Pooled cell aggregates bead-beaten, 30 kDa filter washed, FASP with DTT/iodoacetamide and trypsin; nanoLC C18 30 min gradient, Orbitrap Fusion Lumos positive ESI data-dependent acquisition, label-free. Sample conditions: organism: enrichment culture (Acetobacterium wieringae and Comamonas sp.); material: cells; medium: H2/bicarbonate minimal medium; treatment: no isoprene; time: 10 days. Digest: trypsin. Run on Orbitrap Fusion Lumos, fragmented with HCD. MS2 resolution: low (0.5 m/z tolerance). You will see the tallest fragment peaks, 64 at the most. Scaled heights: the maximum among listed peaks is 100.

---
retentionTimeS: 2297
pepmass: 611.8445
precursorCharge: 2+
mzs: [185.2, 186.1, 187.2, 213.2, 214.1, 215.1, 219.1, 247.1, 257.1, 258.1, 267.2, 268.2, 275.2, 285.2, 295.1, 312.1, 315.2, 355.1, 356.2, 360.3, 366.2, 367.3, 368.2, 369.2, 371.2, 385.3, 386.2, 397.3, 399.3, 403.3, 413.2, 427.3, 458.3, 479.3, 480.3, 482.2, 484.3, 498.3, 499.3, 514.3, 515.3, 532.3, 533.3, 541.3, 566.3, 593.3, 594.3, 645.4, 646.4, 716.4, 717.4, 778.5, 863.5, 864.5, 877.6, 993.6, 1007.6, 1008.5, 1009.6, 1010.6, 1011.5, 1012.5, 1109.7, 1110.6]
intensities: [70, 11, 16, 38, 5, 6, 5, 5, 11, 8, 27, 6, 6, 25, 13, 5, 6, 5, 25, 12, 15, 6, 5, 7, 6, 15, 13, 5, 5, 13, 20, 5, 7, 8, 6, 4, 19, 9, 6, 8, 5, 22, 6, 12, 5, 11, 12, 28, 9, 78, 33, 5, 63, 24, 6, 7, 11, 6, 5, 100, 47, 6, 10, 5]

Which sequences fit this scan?
LVFFALEQQK
Estimated confidence: 0.99

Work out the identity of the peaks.
275.2 y_2+ +QK, 403.3 y_3+ +Q, 532.3 y_4+ +E, 645.4 y_5+ +L, 716.4 y_6+ +A, 863.5 y_7+ +F, 1010.6 y_8+ +F, 1109.7 y_9+ +V, 213.2 b_2+ +LV, 360.3 b_3+ +F, 257.1 y_2-H2O+, 385.3 y_3-H2O+, 514.3 y_4-H2O+, 993.6 y_8-NH3+, 185.2 a_2+, 479.3 a_4+, 533.3 y_4+ 13C, 646.4 y_5+ 13C, 717.4 y_6+ 13C, 864.5 y_7+ 13C, 1011.5 y_8+ 13C, 1110.6 y_9+ 13C

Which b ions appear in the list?
b2 and b3.

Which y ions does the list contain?
y2, y3, y4, y5, y6, y7, y8 and y9.

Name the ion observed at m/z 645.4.
The peak at m/z 645.4 is assigned to y_5+, which represents the last 5 residues (LEQQK), charge 1+.

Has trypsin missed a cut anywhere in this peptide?
None present.